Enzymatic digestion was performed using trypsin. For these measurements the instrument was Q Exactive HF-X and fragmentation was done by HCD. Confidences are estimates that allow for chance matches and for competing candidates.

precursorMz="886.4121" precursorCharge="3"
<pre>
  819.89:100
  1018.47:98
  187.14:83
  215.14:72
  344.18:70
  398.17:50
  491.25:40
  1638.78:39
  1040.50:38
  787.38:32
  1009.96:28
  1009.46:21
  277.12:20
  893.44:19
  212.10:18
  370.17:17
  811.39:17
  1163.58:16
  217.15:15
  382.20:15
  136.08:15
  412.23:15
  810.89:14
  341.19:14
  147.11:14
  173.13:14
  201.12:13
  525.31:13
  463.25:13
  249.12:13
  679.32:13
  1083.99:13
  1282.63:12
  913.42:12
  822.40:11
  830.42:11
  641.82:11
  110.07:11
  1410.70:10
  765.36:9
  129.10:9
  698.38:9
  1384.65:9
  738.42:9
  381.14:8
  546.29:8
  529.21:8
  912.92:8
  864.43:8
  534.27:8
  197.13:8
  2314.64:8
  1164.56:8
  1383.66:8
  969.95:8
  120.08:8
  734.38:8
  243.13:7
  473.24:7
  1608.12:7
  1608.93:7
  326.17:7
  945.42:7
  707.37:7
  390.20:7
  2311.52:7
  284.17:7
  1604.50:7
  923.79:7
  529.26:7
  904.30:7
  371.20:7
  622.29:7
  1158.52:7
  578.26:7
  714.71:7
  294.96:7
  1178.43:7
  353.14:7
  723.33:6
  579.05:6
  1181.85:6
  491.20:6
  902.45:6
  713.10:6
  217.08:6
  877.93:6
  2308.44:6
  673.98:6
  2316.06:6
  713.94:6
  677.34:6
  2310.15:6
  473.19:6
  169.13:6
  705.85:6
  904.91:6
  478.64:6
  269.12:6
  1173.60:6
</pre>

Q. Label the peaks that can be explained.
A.
* 147.11 = y1
* 284.17 = y2
* 341.19 = y3
* 412.23 = y4
* 525.31 = y5
* 738.42 = y7
* 1163.58 = y11
* 1383.66 = y13
* 1638.78 = y16
* 819.89 = y16^2
* 912.92 = y18^2
* 969.95 = y19^2
* 1018.47 = y20^2
* 1083.99 = y21^2
* 215.14 = b2
* 344.18 = b3
* 491.25 = b4
* 622.29 = b5
* 129.10 = y1-18
* 810.89 = y16-18^2
* 1009.46 = y20-18^2
* 1009.96 = y20-17^2
* 197.13 = b2-18
* 326.17 = b3-18
* 473.24 = b4-18
* 187.14 = a2
* 463.25 = a4
* 212.10 = internal-PN
* 243.13 = internal-LE
* 249.12 = internal-EF-28
* 269.12 = internal-PNG
* 277.12 = internal-EF
* 390.20 = internal-LEF
* 398.17 = internal-PNGE
* 110.07 = imm. H
* 120.08 = imm. F
* 136.08 = imm. Y
* 811.39 = y16-18^2 13C
* 913.42 = y18^2 13C
* 1384.65 = y13 13C

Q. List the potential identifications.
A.
1. TLEFMPNGEPGTGYGAC[+57.0215]HNVLAGHK (near certain)

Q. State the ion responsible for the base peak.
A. At m/z 819.89: y16^2, corresponding to the last 16 residues (PGTGYGACHNVLAGHK), charge 2+.

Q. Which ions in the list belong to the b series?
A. b2, b3, b4 and b5.

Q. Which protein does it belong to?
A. Tup1p (TUP1, A0A1I9Q751), residues 578 to 602; it is shared, with other genes numbering 1.

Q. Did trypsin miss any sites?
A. No.